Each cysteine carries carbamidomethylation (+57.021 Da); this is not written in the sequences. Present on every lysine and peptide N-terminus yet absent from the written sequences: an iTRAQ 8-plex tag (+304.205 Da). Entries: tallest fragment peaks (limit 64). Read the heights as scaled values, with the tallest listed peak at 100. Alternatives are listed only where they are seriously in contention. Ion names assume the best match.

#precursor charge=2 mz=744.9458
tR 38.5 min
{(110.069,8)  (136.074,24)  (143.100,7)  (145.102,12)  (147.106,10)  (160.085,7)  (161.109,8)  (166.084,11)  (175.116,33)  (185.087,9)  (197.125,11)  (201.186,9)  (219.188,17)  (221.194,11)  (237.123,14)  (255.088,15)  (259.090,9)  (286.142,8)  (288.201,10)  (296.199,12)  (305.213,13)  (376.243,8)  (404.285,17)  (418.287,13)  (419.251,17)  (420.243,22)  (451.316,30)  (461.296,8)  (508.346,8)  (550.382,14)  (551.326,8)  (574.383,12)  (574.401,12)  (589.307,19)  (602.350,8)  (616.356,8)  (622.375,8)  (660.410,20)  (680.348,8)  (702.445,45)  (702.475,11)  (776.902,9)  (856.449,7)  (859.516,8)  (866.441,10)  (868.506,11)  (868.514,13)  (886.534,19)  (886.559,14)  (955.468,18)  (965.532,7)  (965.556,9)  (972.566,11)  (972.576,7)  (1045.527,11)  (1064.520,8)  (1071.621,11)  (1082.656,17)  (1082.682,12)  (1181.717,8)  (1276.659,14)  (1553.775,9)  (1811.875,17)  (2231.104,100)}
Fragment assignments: y1 +F 166.084 | y2 +A 237.123 | b1 +V 404.285 | b2 +G 461.296 | b3 +I 574.383 | b4 +Q 702.445 | b6 +PS 886.534 | b8 +PV 1082.656 | b9 +V 1181.717 | b6-H2O 868.514 | b7-H2O 965.556 | cleaved tag 305.213
Sequence: VGIQPSPVVAAF
Certainty: 0.99
Modified residues: only the fixed ones | Elemental formula: C63[13C]7H113N16[15N]O18 | Precursor error: +7.8 ppm | Bonds covered: 9 of 11 | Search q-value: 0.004 | Precursor neutral mass: 1487.877 Da

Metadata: Species sampled: Arachis hypogaea. The sample: run type: fraction series; material: shell; extract: high-pH reversed-phase peptide fraction; itraq channels: mixed treatment conditions. Peptides were generated by digestion with trypsin. Instrument for these spectra: TripleTOF 5600.